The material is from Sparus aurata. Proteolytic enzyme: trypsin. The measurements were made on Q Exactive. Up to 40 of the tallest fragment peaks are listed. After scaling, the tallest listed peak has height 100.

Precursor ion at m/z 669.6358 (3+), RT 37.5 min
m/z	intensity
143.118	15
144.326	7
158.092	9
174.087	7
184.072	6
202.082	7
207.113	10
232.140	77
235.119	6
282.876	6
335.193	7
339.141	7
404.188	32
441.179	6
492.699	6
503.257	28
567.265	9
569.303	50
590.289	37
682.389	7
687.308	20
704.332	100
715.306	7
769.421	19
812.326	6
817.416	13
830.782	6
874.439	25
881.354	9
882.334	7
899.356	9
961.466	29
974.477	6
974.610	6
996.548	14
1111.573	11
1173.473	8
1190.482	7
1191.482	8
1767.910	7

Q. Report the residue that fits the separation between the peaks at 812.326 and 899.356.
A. The residue matching the gap of 87.030 is serine (S), residue mass 87.032.

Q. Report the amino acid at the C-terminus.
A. The residue is arginine (R).

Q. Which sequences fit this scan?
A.
#1 NSHNR[+0.9840]SDSFSGINSVGDGR (confidence 0.98)

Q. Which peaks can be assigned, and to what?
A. 232.140 is y2, 174.087 is y3++, 404.188 is y4, 503.257 is y5, 590.289 is y6, 704.332 is y7, 817.416 is y8, 874.439 is y9, 961.466 is y10, 202.082 is b2, 339.141 is b3, 812.326 is b7, 899.356 is b8, 1190.482 is b11, 158.092 is y1-NH3, 687.308 is y7-NH3, 184.072 is b2-H2O, 881.354 is b8-H2O, 882.334 is b8-NH3, 441.179 is b8-H2O++, 1191.482 is b11 13C

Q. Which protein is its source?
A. glutamine--fructose-6-phosphate transaminase (isomerizing) (GFPT2, A0A671WGV0), residues 250 to 268.

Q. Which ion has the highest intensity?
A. The ion y7 gives the peak at m/z 704.332; it corresponds to the last 7 residues (NSVGDGR), charge 1+.